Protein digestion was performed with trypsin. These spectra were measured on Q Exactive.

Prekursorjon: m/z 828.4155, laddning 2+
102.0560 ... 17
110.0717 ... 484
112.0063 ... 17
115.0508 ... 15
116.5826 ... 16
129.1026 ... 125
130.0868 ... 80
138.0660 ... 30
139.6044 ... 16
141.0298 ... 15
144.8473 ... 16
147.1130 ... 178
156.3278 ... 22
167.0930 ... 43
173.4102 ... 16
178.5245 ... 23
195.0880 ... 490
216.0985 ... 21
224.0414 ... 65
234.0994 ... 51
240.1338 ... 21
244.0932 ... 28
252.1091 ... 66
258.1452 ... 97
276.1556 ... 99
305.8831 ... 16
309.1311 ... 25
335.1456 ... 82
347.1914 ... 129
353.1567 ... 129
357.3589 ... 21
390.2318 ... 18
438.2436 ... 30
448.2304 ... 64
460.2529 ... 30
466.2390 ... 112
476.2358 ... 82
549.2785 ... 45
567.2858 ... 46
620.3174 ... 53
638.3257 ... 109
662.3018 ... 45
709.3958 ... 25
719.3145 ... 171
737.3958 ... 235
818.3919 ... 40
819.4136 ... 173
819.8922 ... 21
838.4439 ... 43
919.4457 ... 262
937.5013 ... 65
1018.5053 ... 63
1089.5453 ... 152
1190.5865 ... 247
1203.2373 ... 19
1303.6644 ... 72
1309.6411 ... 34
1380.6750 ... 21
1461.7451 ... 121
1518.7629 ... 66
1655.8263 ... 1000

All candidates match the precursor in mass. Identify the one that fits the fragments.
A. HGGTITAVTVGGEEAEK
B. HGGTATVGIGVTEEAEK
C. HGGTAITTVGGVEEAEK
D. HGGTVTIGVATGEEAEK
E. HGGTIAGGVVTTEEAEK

The answer is A, HGGTITAVTVGGEEAEK. b and y ion matches: 25 for A, 12 for B, 17 for C, 13 for D and 14 for E.

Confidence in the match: 99%
Ion assignments:
m/z 147.1130: y_1
m/z 276.1556: y_2
m/z 347.1914: y_3
m/z 476.2358: y_4
m/z 662.3018: y_6
m/z 719.3145: y_7
m/z 818.3919: y_8
m/z 919.4457: y_9
m/z 1018.5053: y_10
m/z 1089.5453: y_11
m/z 1190.5865: y_12
m/z 1303.6644: y_13
m/z 1461.7451: y_15
m/z 1518.7629: y_16
m/z 195.0880: b_2
m/z 252.1091: b_3
m/z 353.1567: b_4
m/z 466.2390: b_5
m/z 567.2858: b_6
m/z 638.3257: b_7
m/z 737.3958: b_8
m/z 838.4439: b_9
m/z 937.5013: b_10
m/z 1309.6411: b_14
m/z 1380.6750: b_15
m/z 129.1026: y_1-H2O
m/z 130.0868: y_1-NH3
m/z 258.1452: y_2-H2O
m/z 234.0994: b_3-H2O
m/z 335.1456: b_4-H2O
m/z 448.2304: b_5-H2O
m/z 549.2785: b_6-H2O
m/z 620.3174: b_7-H2O
m/z 460.2529: b_10-H2O(2+)
m/z 167.0930: a_2
m/z 438.2436: a_5
m/z 709.3958: a_8
m/z 819.4136: prec-H2O(2+)
m/z 819.8922: prec-NH3(2+)
m/z 1655.8263: prec
m/z 115.0508: internal GG
m/z 216.0985: internal GGT
m/z 244.0932: internal GGE
m/z 102.0560: imm. E
m/z 110.0717: imm. H